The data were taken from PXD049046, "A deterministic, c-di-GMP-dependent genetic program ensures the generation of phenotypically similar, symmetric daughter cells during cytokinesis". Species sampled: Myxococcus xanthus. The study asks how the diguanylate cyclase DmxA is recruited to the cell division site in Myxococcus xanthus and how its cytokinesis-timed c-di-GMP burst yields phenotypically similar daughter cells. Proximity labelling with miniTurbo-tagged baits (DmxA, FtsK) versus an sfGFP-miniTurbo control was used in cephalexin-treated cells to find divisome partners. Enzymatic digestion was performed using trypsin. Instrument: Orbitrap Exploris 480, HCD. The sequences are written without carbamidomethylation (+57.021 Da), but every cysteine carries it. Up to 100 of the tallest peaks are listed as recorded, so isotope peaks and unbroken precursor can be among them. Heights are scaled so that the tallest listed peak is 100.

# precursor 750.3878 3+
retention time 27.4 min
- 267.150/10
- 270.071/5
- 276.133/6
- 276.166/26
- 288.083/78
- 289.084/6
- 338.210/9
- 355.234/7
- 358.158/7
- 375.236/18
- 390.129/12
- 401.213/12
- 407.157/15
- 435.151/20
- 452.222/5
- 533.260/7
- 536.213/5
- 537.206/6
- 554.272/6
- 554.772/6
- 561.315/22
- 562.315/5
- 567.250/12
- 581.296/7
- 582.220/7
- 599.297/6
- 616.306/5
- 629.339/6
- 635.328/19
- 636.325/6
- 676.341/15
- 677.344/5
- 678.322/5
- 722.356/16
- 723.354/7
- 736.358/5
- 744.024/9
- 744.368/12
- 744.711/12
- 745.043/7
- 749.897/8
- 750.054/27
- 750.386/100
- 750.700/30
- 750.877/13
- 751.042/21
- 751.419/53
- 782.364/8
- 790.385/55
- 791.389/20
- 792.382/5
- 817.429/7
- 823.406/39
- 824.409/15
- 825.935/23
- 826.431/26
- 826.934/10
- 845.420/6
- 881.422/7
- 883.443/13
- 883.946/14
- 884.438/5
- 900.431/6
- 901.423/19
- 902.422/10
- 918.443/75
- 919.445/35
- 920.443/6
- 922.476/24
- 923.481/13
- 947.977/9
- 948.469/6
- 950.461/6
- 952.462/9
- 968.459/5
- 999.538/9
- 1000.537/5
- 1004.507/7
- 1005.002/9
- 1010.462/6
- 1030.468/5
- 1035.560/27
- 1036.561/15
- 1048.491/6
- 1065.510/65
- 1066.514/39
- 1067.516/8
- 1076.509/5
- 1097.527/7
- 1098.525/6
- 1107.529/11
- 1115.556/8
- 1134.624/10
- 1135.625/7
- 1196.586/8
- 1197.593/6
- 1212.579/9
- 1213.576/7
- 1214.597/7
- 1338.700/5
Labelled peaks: 401.213 is y3+ +PER | 635.328 is y5+ +PH | 722.356 is y6+ +S | 823.406 is y7+ +T | 922.476 is y8+ +V | 1035.560 is y9+ +L | 1134.624 is y10+ +V | 1338.700 is y12+ +GF | 825.935 is y15++ +PNT | 883.443 is y16++ +D | 947.977 is y17++ +E | 1004.507 is y18++ +L | 355.234 is b3+ +QLL | 599.297 is b5+ +ED | 968.459 is b9+ | 1115.556 is b10+ +F | 1214.597 is b11+ +V | 817.429 is y15-NH3++ | 338.210 is b3-NH3+ | 581.296 is b5-H2O+ | 792.382 is b7-H2O+ | 950.461 is b9-H2O+ | 1097.527 is b10-H2O+ | 1196.586 is b11-H2O+ | 750.386 is precursor+++ | 358.158 is int LED | 616.306 is int PNTGFV | 636.325 is y5+ iso1 | 723.354 is y6+ iso1 | 824.409 is y7+ iso1 | 826.431 is y15++ iso1 | 826.934 is y15++ iso2 | 883.946 is y16++ iso1 | 923.481 is y8+ iso1 | 1005.002 is y18++ iso1 | 1036.561 is y9+ iso1 | 1098.525 is b10-H2O+ iso1 | 1135.625 is y10+ iso1 | 1197.593 is b11-H2O+ iso1
Putative peptide: QLLEDPNTGFVLVTSPHPER
Assignment confidence: 0.99
Precursor mass error: -3.2 ppm
Cleavages seen: 13 of 19
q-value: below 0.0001
Stretches of unproven order: Q1-L2, P6-T8, P16-H17, P18-R20
Likely also present: DGDFFQNDWVTR/2 at m/z 750.33, with 276.166 is y2+ | 288.083 is b3+ | 375.236 is y3+ | 435.151 is b4+ | 561.315 is y4+ | 582.220 is b5+ | 676.341 is y5+ | 790.385 is y6+ | 918.443 is y7+ | 1065.510 is y8+ | 1212.579 is y9+